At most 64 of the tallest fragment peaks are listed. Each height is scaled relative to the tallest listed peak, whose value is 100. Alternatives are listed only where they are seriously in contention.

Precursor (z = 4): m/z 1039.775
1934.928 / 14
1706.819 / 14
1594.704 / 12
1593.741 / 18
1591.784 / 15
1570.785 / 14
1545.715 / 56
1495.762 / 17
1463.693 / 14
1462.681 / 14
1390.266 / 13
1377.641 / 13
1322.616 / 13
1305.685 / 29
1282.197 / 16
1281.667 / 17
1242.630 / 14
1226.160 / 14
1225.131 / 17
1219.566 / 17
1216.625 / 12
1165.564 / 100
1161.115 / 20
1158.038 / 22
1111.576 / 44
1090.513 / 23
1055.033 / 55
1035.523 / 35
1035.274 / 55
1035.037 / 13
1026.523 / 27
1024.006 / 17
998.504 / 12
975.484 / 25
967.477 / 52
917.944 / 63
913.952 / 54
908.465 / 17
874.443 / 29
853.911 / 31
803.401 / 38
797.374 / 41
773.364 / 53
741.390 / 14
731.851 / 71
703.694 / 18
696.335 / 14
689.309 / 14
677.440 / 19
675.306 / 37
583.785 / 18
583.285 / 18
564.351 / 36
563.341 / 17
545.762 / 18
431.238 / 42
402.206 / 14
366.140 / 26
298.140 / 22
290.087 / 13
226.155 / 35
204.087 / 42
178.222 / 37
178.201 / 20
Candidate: ARVHVSEEGAEPEAMLQVLGPKPALPAGTEDTAKEDAANR picked at isotope +1
ID confidence: 0.90
Modified residues: none; Formula: C176H288N52O62S
Fragment ions:
b11: 1165.56
b14++: 731.85
b17++: 917.94
y15: 1545.72
parent-NH3++++: 1035.27
y21++: 1055.03
y18++: 913.95
y15++: 773.36
b18++: 967.48
y22++: 1111.58
y4: 431.24
b15++: 797.37
y7: 803.40
y6: 675.31
parent-NH3++++ isotope: 1035.52
int. PK: 226.16
b16++: 853.91
y8: 874.44
b25++: 1305.69
y20++: 1026.52
y9: 975.48
y10: 1090.51
int. AEP: 298.14
y23++: 1161.12
y10++: 545.76
b11++ isotope: 583.79
b15: 1593.74
b11++: 583.29
y21+++: 703.69
y24++: 1225.13
y29++: 1495.76
y25++: 1281.67
b19++: 1024.01
b8: 908.47
b5: 563.34
y11: 1219.57
b13++: 696.34
y22+++: 741.39
b14 isotope: 1463.69
b14: 1462.68
y13++: 689.31
y7++: 402.21
b16: 1706.82
parent-H2O++++: 1035.04
y13: 1377.64
y24-NH3++: 1216.63

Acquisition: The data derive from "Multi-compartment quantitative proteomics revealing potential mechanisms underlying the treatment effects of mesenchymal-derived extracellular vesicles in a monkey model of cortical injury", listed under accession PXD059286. The origin of the sample is Macaca mulatta. Experimental condition: material: depleted plasma; health: cortical injury of primary motor cortex; time: 14 days after injury (before second infusion). Digest: trypsin. Run on Orbitrap Fusion Lumos, fragmented with HCD.